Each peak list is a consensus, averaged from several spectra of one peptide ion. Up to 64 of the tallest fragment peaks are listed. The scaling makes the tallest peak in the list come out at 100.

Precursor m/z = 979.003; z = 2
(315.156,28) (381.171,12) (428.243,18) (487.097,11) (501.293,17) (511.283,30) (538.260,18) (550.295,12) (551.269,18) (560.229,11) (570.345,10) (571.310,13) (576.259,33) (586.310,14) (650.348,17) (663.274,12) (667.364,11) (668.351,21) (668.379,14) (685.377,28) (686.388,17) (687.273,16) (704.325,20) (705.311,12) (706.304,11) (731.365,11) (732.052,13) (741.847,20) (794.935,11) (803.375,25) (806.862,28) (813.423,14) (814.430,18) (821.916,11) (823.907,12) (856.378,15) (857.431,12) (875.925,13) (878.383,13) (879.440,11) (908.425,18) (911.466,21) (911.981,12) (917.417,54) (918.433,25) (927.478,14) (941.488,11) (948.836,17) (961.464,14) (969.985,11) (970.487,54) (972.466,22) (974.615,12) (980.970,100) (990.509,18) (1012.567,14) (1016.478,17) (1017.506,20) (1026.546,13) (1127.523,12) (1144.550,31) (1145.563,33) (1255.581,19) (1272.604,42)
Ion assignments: 576.259 [y5]; 704.325 [y6 +Q]; 803.375 [y7 +V]; 917.417 [y8 +N]; 1016.478 [y9 +V]; 1144.550 [y11 +GA]; 1272.604 [y12 +Q]; 821.916 [y16^2]; 315.156 [b3 +ISN]; 428.243 [b4 +L]; 586.310 [b6 +TG]; 685.377 [b7 +V]; 813.423 [b8 +Q]; 941.488 [b10 +GA]; 687.273 [y6-17]; 1127.523 [y11-17]; 1255.581 [y12-17]; 511.283 [b5-18]; 667.364 [b7-18]; 668.351 [b7-17]; 969.985 [p-18^2]; 970.487 [p-17^2]; 686.388 [b7 M+1]; 918.433 [y8 M+1]; 1145.563 [y11 M+1]
What it could be:
1. ISNLTGVQGAVNVQGEDQK, 0.99
Modifications: none
Share of listed intensity explained: 47%
Bonds covered: 10 of 18

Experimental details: Sampled organism(s): Zea mays. The peptide ions were fragmented by CID.